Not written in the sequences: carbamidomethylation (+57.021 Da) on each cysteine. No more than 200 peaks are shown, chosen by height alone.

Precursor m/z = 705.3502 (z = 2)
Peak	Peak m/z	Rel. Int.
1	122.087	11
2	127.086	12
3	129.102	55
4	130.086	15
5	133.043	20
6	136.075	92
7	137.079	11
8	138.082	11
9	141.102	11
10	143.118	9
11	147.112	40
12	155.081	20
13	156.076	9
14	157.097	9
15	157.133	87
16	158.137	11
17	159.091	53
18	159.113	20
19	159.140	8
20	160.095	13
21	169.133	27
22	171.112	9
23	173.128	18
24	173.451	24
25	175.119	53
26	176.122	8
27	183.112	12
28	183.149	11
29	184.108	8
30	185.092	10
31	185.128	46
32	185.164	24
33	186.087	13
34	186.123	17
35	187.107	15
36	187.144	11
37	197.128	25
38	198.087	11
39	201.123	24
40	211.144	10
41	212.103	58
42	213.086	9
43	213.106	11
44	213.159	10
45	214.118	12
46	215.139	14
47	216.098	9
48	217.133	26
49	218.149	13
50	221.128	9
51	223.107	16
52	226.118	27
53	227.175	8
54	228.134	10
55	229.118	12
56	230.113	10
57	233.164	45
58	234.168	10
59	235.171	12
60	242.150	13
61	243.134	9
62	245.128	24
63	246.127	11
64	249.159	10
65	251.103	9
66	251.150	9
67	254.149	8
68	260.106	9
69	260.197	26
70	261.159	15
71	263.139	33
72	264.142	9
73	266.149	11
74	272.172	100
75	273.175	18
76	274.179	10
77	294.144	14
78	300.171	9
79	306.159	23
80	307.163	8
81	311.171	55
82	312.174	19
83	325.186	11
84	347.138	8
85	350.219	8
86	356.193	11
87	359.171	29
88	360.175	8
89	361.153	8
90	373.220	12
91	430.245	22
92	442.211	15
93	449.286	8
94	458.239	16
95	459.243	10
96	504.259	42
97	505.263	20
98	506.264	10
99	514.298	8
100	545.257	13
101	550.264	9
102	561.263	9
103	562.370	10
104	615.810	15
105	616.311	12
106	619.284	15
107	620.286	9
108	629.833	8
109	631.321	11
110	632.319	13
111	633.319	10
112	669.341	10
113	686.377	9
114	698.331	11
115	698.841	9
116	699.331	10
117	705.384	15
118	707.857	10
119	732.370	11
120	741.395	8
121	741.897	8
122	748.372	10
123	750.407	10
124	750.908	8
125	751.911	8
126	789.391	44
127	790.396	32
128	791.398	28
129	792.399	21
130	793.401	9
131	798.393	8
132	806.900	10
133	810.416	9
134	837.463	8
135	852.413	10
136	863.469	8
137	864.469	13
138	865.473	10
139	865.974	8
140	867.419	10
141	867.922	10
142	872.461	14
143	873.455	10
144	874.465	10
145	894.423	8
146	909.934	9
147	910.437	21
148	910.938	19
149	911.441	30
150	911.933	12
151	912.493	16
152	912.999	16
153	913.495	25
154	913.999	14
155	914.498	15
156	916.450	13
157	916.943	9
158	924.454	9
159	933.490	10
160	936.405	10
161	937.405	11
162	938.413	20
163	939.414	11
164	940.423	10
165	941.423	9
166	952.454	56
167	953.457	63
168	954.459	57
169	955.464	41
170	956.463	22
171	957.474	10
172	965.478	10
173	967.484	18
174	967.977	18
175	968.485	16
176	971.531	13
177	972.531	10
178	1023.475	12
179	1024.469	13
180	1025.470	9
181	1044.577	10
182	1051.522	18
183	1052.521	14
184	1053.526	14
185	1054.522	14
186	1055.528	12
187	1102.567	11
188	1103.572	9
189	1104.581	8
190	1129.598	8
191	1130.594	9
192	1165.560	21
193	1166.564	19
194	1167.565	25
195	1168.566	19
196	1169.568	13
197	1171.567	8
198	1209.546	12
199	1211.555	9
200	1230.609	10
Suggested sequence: FPNVYGIDMPTR
Conf.: high
Lower-ranked matches: none close
Chemical formula: C64H96N16O18S
Calculated monoisotopic mass: 1408.6809 Da
Mass error: +3.5 ppm
Matched intensity: 29%
Precursor neutral mass: 1408.686 Da
Order taken from the database: F1-P2, P10-T11
Peak assignments: immonium Y = 136.075, immonium Y M+1 = 137.079, y1 = 175.119, y1 M+1 = 176.122, a2 = 217.133, b2 = 245.128, internal-PNV = 311.171, internal-PNV M+1 = 312.174, y3-NH3 = 356.193, b3 = 359.171, b3 M+1 = 360.175, y3 = 373.220, a4 = 430.245, b4 = 458.239, b4 M+1 = 459.243, y4 = 504.259, y4 M+1 = 505.263, y4 M+2 = 506.264, y5 = 619.284, y5 M+1 = 620.286, y6 = 732.370, y7 = 789.391, y7 M+1 = 790.396, y7 M+2 = 791.398, y7 M+3 = 792.399, y8 = 952.454, y8 M+1 = 953.457, y8 M+2 = 954.459, y8 M+3 = 955.464, y9 = 1051.522, y9 M+1 = 1052.521, y9 M+2 = 1053.526, y9 M+3 = 1054.522, y10 = 1165.560, y10 M+1 = 1166.564, y10 M+2 = 1167.565, y10 M+3 = 1168.566

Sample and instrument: Proteolysis: trypsin. How were the spectra acquired? On Orbitrap Fusion, using HCD.